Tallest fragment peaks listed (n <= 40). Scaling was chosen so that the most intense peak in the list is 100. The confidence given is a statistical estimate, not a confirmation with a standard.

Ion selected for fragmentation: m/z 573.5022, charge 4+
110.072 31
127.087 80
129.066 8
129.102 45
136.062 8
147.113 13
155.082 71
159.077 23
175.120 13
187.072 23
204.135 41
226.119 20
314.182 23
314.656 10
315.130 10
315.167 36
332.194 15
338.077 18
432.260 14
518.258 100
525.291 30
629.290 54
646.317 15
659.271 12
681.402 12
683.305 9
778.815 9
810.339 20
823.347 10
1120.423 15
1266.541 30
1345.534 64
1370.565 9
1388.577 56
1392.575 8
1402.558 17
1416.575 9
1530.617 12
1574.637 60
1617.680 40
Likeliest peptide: unidentified

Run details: Species: Exaiptasia diaphana. Recorded for this sample: material: whole anemones; extract: TiO2 phosphopeptide enrichment after high pH fractionation. Digestion protease: trypsin. The software merged each recognised isotope cluster into one peak at charge 1.